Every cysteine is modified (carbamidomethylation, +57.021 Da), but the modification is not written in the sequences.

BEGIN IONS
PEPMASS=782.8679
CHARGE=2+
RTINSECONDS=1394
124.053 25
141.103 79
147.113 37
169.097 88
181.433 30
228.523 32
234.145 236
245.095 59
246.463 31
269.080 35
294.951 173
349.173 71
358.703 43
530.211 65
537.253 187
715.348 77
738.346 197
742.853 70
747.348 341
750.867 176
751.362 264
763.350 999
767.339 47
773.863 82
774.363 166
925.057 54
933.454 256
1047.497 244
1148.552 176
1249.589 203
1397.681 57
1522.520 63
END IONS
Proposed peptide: APM[Oxidation]TTNGLPESTDSK
Reliability: 0.99
Modified residues: oxidation on M3
Formula: C63H105N17O27S
Mass error: +8.0 ppm
Matched intensity: 82%
Cleavages seen: 11 of 14
Protein: Serine/threonine-protein phosphatase 4 regulatory subunit 2 (PPP4R2, Q9NY27)
Location: 186-200
Protein's organism: Homo sapiens
Observed mass: 1563.721 Da
Matched peaks:
  141.10 a2
  147.11 y1
  169.10 b2
  234.15 y2
  245.10 internal-PM[Oxidation]
  349.17 y3
  530.21 internal-PESTD
  537.25 y5
  715.35 y14-64(2+)
  738.35 y14-18(2+)
  747.35 y14(2+)
  750.87 parent-64(2+)
  751.36 parent-64(2+) M+1
  763.35 y7
  773.86 parent-18(2+)
  933.45 y9
  1047.50 y10
  1148.55 y11
  1249.59 y12

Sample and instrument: The biological source of the sample is Homo sapiens. Ion dissociation was performed by HCD.